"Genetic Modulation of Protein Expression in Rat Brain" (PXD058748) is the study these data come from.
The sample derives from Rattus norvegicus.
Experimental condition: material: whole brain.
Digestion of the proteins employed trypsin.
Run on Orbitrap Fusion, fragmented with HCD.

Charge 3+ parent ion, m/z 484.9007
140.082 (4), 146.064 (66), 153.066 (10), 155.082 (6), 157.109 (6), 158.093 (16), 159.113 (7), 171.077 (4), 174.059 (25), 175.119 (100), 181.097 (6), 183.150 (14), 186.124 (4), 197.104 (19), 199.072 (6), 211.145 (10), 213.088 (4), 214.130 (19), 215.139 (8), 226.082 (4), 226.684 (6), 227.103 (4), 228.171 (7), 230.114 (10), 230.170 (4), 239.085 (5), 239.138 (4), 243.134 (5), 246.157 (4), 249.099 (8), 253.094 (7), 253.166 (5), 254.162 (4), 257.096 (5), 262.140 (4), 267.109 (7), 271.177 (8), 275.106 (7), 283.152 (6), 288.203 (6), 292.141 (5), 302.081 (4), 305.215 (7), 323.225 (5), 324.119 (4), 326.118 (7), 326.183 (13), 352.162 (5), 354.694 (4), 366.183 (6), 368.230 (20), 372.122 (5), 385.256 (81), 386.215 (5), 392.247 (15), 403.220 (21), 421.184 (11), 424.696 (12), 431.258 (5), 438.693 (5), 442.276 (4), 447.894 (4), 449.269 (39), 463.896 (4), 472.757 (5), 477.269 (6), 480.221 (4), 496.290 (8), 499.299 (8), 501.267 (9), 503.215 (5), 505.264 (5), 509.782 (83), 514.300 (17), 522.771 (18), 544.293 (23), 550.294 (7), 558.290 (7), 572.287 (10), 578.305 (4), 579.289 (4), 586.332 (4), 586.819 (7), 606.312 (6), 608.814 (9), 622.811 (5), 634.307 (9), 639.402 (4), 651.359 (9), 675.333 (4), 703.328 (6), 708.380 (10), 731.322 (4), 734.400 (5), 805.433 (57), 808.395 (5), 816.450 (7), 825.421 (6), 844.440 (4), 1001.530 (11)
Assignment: [+42.0106]-MM[+15.9949]NGRPGHEPLR, probability 70% / [+42.0106]-M[+15.9949]MNGRPGHEPLR, probability 25%
Organism: Rattus norvegicus
Observed mass: 1451.680 Da
Identified fragments under the best match: 175.119 = y(1), 288.203 = y(2), 385.256 = y(3), 514.300 = y(4), 651.359 = y(5), 326.183 = y(5)++, 708.380 = y(6), 354.694 = y(6)++, 805.433 = y(7), 403.220 = y(7)++, 509.782 = y(9)++, 174.059 = b(1), 157.109 = y(1)-H2O, 158.093 = y(1)-NH3, 271.177 = y(2)-NH3, 368.230 = y(3)-NH3, 496.290 = y(4)-H2O, 472.757 = y(8)-NH3++, 1001.530 = y(9)-NH3, 501.267 = y(9)-NH3++, 558.290 = y(10)-NH3++, 257.096 = b(2)-CH4SO, 146.064 = a(1), 155.082 = internal-PG, 183.150 = internal-PL-CO, 211.145 = internal-PL, 214.130 = internal-GR, 227.103 = internal-EP, 249.099 = internal-HE-H2O, 254.162 = internal-RP, 267.109 = internal-HE, 292.141 = internal-PGH, 421.184 = internal-PGHE